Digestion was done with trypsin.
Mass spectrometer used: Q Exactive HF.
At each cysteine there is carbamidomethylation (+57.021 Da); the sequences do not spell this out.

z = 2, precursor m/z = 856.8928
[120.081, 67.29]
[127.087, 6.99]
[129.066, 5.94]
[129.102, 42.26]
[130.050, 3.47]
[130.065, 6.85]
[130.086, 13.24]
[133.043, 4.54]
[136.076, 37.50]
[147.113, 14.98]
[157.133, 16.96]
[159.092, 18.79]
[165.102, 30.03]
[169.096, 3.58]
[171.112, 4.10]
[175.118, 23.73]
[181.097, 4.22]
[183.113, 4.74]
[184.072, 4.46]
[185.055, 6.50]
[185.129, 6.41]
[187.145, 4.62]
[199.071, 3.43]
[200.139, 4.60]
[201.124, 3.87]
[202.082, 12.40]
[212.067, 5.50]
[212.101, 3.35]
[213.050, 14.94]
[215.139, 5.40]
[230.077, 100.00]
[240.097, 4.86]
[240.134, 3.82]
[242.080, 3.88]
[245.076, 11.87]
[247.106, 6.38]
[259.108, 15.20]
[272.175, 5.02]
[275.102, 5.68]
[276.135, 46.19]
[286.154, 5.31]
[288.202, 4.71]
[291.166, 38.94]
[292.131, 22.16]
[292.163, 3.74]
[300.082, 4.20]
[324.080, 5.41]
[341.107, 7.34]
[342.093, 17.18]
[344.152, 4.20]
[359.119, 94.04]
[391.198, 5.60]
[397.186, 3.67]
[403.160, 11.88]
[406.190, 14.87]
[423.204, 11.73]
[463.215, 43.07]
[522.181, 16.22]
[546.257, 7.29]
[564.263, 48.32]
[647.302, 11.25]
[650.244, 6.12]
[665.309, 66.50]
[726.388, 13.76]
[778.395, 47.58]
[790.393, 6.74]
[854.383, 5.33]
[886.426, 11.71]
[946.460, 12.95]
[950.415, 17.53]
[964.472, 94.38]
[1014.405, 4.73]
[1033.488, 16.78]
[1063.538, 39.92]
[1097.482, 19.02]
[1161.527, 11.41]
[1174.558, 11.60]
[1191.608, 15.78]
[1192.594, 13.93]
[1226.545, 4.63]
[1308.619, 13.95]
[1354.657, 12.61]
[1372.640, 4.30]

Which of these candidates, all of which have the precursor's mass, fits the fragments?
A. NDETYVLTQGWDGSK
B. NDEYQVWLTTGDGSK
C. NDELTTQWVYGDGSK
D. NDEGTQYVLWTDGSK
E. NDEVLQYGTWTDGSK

Answer B: NDEYQVWLTTGDGSK. Ion types: b and y; matched: 6 for A, 15 for B, 7 for C, 6 for D and 6 for E.

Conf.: 0.99
Marked peaks: 147.113: y1, 291.166: y3, 406.190: y4, 463.215: y5, 564.263: y6, 665.309: y7, 778.395: y8, 964.472: y9, 1063.538: y10, 1191.608: y11, 1354.657: y12, 230.077: b2, 359.119: b3, 522.181: b4, 650.244: b5, 129.102: y1-H2O, 130.086: y1-NH3, 546.257: y6-H2O, 647.302: y7-H2O, 946.460: y9-H2O, 212.067: b2-H2O, 213.050: b2-NH3, 341.107: b3-H2O, 342.093: b3-NH3, 202.082: a2, 187.145: int LT-CO, 215.139: int LT, 245.076: int DE, 286.154: int VW, 292.131: int YQ, 391.198: int YQV, 136.076: Y immonium, 159.092: W immonium